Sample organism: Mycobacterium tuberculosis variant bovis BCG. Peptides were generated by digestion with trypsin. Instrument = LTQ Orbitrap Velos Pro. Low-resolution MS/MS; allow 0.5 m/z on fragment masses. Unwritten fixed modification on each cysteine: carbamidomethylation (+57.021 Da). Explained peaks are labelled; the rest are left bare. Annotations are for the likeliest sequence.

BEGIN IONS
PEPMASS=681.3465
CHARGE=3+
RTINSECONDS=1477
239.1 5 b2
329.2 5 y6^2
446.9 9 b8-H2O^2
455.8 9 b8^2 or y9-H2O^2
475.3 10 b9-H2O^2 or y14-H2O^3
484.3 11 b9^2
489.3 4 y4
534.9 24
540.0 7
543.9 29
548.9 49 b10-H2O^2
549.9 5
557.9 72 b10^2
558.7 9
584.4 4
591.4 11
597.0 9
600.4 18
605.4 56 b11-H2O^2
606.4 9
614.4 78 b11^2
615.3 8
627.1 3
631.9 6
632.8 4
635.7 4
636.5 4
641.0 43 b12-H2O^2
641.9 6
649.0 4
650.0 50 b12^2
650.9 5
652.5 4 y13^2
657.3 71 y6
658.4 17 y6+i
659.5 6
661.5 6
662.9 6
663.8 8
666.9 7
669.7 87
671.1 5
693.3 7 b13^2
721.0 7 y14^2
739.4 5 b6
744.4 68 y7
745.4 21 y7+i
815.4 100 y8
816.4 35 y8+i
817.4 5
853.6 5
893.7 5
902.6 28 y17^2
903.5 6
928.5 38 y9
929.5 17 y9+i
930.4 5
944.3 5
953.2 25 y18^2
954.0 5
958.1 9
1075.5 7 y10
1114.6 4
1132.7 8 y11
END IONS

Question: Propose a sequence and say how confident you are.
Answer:
1. HTVYTHGNGFIASPANTVR, 99%

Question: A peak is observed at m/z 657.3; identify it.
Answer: m/z 657.3 is assigned as y6, that is, the last 6 residues (PANTVR), charge 1+.